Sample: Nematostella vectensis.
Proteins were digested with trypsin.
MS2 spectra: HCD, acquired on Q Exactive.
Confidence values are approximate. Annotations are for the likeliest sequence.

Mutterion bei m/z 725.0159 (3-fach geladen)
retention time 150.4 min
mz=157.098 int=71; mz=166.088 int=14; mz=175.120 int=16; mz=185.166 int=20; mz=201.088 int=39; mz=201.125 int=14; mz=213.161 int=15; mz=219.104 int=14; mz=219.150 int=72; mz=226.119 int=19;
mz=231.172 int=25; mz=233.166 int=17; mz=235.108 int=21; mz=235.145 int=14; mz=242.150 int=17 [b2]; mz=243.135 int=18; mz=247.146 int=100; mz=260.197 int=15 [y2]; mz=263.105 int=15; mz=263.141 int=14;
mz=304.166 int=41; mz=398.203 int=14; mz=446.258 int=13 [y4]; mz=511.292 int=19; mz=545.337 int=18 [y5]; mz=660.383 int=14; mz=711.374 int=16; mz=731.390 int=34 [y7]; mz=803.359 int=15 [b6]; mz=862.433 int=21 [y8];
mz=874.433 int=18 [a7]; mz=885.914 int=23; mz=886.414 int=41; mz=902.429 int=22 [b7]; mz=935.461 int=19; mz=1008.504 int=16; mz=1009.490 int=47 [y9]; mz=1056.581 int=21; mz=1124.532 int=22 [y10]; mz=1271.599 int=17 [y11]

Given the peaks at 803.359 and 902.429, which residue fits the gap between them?
The gap amounts to 99.070; the matching residue is valine (V) at residue mass 99.068.

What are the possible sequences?
LQQC(+57.02)C(+57.02)IVFDFMDAVGELK (prob. 99%)

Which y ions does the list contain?
y2, y4, y5, y7, y8, y9, y10 and y11.

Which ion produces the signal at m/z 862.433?
Peak at m/z 862.433, assigned y8: the last 8 residues (MDAVGELK), charge 1+.

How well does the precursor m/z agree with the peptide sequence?
The m/z calculates to 725.0091, so the error is +9.4 ppm.

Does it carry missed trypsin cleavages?
Zero.